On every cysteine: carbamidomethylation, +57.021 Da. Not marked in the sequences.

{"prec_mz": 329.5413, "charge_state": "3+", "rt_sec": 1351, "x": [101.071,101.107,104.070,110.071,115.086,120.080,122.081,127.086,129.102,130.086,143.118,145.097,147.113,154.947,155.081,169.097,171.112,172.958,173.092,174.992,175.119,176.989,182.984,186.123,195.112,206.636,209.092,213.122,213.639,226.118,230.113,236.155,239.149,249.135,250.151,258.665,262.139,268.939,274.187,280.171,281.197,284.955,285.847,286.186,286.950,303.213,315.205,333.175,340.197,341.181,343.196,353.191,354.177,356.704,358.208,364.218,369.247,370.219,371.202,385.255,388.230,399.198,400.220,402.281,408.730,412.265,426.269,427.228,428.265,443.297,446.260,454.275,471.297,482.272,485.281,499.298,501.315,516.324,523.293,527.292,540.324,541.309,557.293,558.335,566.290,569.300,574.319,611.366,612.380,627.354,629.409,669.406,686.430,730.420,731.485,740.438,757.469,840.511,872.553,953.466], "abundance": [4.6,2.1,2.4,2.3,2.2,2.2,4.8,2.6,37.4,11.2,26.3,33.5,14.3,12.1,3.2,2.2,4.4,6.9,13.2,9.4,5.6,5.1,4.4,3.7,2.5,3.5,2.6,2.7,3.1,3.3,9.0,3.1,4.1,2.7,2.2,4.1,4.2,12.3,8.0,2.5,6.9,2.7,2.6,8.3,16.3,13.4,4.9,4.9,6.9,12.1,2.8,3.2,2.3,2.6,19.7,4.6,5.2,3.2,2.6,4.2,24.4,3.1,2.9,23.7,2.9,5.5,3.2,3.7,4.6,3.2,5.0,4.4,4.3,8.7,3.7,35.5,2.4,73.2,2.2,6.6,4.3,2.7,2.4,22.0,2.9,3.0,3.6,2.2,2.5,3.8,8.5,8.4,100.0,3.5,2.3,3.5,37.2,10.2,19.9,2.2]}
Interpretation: KTAGINVRK (confidence 0.99)
Chemical formula: C42H79N15O12; Calculated mass: 985.6033 Da; Mass error: -1.2 ppm; Cleavages seen: 7 of 8; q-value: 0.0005; Protein's organism: Homo sapiens; Observed mass: 985.602 Da; Residues whose order the peaks leave open: K1-T2
Peak identities: y1 = 147.113, y2 = 303.213, y3 = 402.281, y4 = 516.324, y4++ = 258.665, y5 = 629.409, y5++ = 315.205, y6 = 686.430, y7 = 757.469, b4 = 358.208, b8 = 840.511, y1-H2O = 129.102, y1-NH3 = 130.086, y2-NH3 = 286.186, y3-NH3 = 385.255, y4-NH3 = 499.298, y4-NH3++ = 250.151, y5-NH3 = 612.380, y6-NH3 = 669.406, y7-NH3 = 740.438, b2-NH3 = 213.122, b4-H2O = 340.197, b4-NH3 = 341.181, a1 = 101.107, GI-CO internal = 143.118, TA-CO internal = 145.097, TA-H2O internal = 155.081, GI internal = 171.112, TA internal = 173.092, TAG internal = 230.113, TAGI internal = 343.196, NVR internal = 370.219

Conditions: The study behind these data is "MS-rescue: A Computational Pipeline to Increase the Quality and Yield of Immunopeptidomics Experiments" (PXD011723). Sampled organism(s): Homo sapiens. Enzyme: none (no digestion step). Spectra were acquired on Orbitrap Fusion Lumos.